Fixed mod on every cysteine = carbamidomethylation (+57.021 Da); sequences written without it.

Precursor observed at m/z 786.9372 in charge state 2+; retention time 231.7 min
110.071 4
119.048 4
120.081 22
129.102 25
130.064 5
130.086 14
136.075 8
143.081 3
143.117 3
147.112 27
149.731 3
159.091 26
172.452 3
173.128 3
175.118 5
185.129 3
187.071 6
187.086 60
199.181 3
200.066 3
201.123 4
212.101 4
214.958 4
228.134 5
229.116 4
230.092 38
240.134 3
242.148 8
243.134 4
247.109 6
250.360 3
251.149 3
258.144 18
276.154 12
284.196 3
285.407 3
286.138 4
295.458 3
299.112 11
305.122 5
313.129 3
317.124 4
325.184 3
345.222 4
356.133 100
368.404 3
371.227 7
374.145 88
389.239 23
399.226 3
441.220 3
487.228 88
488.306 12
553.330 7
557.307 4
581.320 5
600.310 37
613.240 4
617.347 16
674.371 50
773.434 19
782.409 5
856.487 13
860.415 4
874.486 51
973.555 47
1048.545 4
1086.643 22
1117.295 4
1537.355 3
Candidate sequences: {"[Carbamyl]-WSGLLVTVGEVLEK": "90%"}
Modified residues: carbamylation on the N-terminus
Theoretical neutral mass: 1571.8559 Da
Precursor error: +2.5 ppm
Share of listed intensity explained: 75%
Bond coverage: 13 of 13
Source protein: Protein PRRC1 (PRRC1, Q96M27)
Species: Homo sapiens
Neutral mass: 1571.860 Da
Order not fixed by the main ion series: none
Fragment matches:
147.112,y1
276.154,y2
389.239,y3
488.306,y4
617.347,y5
674.371,y6
773.434,y7
874.486,y8
973.555,y9
1086.643,y10
230.092,b1
317.124,b2
374.145,b3
487.228,b4
600.310,b5
129.102,y1-H2O
130.086,y1-NH3
258.144,y2-H2O
371.227,y3-H2O
299.112,b2-H2O
356.133,b3-H2O
173.128,int. VT-CO
187.071,int. GE
201.123,int. VT
229.116,int. EV
243.134,int. LE
284.196,int. GLL
286.138,int. VGE
159.091,W immonium

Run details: The sample was prepared from Homo sapiens. Tandem mass spectra were obtained by HCD.